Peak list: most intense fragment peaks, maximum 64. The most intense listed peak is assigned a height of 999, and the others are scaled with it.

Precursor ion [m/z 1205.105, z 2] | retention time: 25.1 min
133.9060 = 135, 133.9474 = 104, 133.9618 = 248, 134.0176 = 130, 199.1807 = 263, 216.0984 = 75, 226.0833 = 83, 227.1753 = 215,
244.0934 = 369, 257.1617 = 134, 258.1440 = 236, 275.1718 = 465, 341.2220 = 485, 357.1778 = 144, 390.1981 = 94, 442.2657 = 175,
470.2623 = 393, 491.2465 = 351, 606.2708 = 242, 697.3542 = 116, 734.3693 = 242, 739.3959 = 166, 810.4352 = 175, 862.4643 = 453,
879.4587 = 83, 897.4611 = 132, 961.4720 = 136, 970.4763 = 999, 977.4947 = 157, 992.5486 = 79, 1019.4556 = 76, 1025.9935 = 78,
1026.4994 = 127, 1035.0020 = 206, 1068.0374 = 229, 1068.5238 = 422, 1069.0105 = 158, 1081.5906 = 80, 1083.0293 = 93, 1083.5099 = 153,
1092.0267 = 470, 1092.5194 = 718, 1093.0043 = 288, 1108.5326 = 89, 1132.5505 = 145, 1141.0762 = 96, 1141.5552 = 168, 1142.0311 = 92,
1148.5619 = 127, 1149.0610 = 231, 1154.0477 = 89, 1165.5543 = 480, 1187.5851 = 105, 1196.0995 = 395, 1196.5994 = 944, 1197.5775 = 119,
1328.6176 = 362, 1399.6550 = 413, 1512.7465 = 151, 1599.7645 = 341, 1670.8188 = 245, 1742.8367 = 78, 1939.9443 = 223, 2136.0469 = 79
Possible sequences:
#1 IINEPTAASLAYGMDKKDTDQK 99%
Modified residues: none | Molecular formula: C103H169N27O37S | Backbone bonds with an ion: 18 of 21 | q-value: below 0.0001 | Organism: Cellulophaga lytica
Annotated peaks: a2 at 199.1807; int(NE-CO) at 216.0984; int(NE-H2O) at 226.0833; b2 at 227.1753; int(NE) at 244.0934; y2-H2O at 257.1617; y2-NH3 at 258.1440; y2 at 275.1718; b3 at 341.2220; int(INE) at 357.1778; y3 at 390.1981; a4 at 442.2657; b4 at 470.2623; y4 at 491.2465; y5 at 606.2708; y6 at 734.3693; b7 at 739.3959; b8 at 810.4352; y7 at 862.4643; b9-H2O at 879.4587; b9 at 897.4611; y18-H2O^2+ at 961.4720; y18^2+ at 970.4763; y8 at 977.4947; b10-H2O at 992.5486; y19-H2O^2+ at 1025.9935; y19-H2O^2+ M+1 at 1026.4994; y19^2+ at 1035.0020; b11 at 1081.5906; y20-H2O^2+ at 1083.0293; y20-NH3^2+ at 1083.5099; y20^2+ at 1092.0267; y20^2+ M+1 at 1092.5194; y9 at 1108.5326; y21^2+ at 1148.5619; y21^2+ M+1 at 1149.0610; y10 at 1165.5543; precursor-H2O^2+ at 1196.0995; precursor-NH3^2+ at 1196.5994; y11 at 1328.6176; y12 at 1399.6550; y13 at 1512.7465; y14 at 1599.7645; y15 at 1670.8188; y18 at 1939.9443

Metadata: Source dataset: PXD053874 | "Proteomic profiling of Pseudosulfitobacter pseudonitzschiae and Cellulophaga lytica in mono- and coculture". Species listed for the study: Cellulophaga lytica and Pseudosulfitobacter pseudonitzschiae. Recorded for this sample: material: cells from agar colonies; medium: RMAR agar (1.2% agar). Proteolysis was carried out with trypsin. Fragmentation: HCD; instrument: Orbitrap Exploris 480.